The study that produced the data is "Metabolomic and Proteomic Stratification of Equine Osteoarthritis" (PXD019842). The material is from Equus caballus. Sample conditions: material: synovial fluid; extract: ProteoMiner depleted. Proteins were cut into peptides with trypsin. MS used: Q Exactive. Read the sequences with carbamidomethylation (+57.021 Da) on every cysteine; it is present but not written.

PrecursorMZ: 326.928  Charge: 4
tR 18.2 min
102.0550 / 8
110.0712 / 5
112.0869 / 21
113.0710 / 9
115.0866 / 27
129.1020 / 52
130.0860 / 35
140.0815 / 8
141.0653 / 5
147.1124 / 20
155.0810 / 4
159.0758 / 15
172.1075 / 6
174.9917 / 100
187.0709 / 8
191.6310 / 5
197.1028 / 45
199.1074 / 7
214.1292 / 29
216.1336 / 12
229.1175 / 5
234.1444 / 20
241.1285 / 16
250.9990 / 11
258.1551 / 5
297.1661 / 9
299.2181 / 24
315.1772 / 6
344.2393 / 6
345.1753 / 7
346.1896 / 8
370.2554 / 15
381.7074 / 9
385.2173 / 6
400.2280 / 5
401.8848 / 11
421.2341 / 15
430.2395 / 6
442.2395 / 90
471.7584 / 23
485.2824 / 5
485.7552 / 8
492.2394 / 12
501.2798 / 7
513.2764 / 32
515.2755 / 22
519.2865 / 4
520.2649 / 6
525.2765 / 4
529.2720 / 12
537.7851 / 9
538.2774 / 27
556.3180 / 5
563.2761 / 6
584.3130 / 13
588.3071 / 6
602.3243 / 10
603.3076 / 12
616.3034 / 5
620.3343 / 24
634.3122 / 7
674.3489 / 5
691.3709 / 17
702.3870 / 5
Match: TGRIDAATRESK [0.99]
Calculated monoisotopic mass: 1303.6844 Da | Matched intensity: 45% | Cleavages seen: 10 of 11 | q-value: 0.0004 | Protein match: Fibrinogen gamma chain (FGG, F6W2Y1) | Order not fixed by the main ion series: I4-D5
Marked peaks: 102.0550 imm E, 112.0869 imm R-NH3, 129.1020 y1-H2O, 130.0860 y1-NH3, 141.0653 b2-H2O, 147.1124 y1, 159.0758 b2, 216.1336 y2-H2O, 234.1444 y2, 297.1661 b3-H2O, 315.1772 b3, 345.1753 y3-H2O, 346.1896 y6^2, 381.7074 y7^2, 385.2173 RID internal, 400.2280 AATR internal, 401.8848 y11^3, 442.2395 GRID internal, 471.7584 b9^2, 501.2798 y4-H2O, 519.2865 y4, 525.2765 b5-H2O, 602.3243 y11^2, 603.3076 y5-NH3, 620.3343 y5, 674.3489 y6-NH3, 691.3709 y6